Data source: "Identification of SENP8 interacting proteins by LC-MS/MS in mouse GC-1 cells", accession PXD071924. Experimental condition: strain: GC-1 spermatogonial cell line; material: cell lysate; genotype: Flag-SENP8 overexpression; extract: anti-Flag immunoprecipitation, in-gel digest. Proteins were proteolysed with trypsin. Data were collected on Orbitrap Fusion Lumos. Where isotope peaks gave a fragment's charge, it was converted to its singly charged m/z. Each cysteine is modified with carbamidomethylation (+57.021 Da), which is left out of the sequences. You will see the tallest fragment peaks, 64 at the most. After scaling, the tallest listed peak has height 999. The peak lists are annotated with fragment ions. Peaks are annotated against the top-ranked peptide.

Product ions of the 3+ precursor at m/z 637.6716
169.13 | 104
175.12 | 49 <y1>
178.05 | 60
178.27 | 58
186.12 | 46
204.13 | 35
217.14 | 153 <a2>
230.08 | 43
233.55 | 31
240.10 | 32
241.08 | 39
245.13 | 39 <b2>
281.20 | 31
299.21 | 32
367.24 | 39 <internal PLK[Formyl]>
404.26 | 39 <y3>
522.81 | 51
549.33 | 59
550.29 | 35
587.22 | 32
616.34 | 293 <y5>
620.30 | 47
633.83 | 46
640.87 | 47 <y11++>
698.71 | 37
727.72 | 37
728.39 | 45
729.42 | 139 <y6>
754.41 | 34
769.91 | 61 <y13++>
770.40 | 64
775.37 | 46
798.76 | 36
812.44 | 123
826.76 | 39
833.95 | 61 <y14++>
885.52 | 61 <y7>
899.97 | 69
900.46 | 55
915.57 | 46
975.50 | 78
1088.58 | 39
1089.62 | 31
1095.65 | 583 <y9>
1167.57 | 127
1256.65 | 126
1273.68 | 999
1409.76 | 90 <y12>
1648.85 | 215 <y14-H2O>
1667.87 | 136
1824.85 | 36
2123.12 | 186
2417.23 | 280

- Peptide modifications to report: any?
  Yes, it carries formylation on K10.

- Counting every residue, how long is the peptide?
  Residue count: 16.

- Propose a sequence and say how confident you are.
  IMQEEGQPLK[Formyl]LPDTKR (strong, 90%)

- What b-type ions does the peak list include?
  b2.